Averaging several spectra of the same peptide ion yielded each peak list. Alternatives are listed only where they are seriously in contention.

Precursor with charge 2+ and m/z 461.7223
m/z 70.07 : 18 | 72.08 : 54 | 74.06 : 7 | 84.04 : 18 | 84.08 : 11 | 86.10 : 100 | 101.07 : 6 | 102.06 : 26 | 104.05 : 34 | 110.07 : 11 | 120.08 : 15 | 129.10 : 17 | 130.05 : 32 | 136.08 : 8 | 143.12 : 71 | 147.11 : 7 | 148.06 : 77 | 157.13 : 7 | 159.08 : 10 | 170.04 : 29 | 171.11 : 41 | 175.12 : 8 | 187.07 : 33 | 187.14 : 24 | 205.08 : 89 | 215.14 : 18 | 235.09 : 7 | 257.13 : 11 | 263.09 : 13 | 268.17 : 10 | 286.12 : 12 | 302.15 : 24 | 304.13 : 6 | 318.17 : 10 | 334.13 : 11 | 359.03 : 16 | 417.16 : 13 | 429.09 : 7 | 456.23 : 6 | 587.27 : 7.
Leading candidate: AVMMATLGE (near certain, 99%)
PTMs: none
Matched intensity: 77%
Cleavages seen: 5 of 8
From protein: Ornithine carbamoyltransferase subunit F (argF, P06960)
Position in protein: 326-334
Residues the ladder does not order: A1-V2, M4-T6
Marked peaks:
- imm L/I, 86.10
- y2, 205.08
- y1, 148.06
- a2, 143.12
- imm V, 72.08
- b2, 171.11
- imm M, 104.05
- y2-H2O, 187.07
- y1-H2O, 130.05
- imm E, 102.06
- TL-CO internal, 187.14
- b3, 302.15
- TL internal, 215.14
- imm E-H2O, 84.04
- MM internal, 263.09
- MAT-H2O internal, 286.12
- MMA internal, 334.13
- y3, 318.17
- b6-H2O, 587.27
- imm T, 74.06
- MM-CO internal, 235.09
- MAT internal, 304.13

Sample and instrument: The sample originates from Escherichia coli. Peptide fragmentation: HCD.